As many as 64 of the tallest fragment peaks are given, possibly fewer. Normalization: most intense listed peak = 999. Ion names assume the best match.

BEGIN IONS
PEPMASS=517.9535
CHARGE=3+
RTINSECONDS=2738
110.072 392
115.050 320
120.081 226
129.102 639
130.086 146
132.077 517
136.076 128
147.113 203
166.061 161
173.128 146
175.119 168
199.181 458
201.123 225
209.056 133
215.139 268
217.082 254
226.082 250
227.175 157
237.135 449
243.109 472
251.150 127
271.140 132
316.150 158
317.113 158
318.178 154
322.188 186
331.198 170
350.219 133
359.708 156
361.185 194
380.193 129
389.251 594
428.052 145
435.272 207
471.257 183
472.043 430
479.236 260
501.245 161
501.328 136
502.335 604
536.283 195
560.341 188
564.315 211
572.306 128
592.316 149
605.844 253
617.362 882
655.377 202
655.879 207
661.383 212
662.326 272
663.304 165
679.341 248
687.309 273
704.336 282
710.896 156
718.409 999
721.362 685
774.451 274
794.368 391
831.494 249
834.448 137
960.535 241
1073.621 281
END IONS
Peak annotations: 147.113 [y1], 389.251 [y2], 502.335 [y3], 617.362 [y4], 718.409 [y5], 359.708 [y5++], 831.494 [y6], 960.535 [y7], 1073.621 [y8], 605.844 [y9++], 655.377 [y10++], 243.109 [b2], 479.236 [b4], 592.316 [b5], 721.362 [b6], 361.185 [b6++], 834.448 [b7], 129.102 [y1-H2O], 130.086 [y1-NH3], 710.896 [y11-NH3++], 226.082 [b2-NH3], 704.336 [b6-NH3], 215.139 [internal-IT], 217.082 [internal-TD], 237.135 [internal-VH], 251.150 [internal-HI], 350.219 [internal-VHI], 380.193 [internal-HIE], 471.257 [internal-DLK[GG]], 572.306 [internal-TDLK[GG]], 110.072 [immonium H], 655.879 [y10++ isotope]
Sequence: NQVHIEITDLK[GG]K, probability 99%
Modified residues: a diglycine remnant of ubiquitin on K11
Theoretical neutral mass: 1550.8417 Da
Explained intensity: 59%
Bond coverage: 10 of 11
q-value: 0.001
Protein: MARVEL domain-containing protein (CELE_F17H10.2, Q19531)
Residues: 236-247
Precursor neutral mass: 1550.839 Da
Residues whose order the peaks leave open: N1-Q2

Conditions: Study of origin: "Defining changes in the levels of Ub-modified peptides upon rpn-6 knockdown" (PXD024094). The sample comes from Caenorhabditis elegans. Sample details: material: whole worms; genotype: wild type; time: day 5 of adulthood; extract: diGly (K-ε-GG) peptide enrichment; treatment: vector RNAi (control). Proteins were subjected to digestion with trypsin. Spectra were recorded on Q Exactive HF using HCD fragmentation.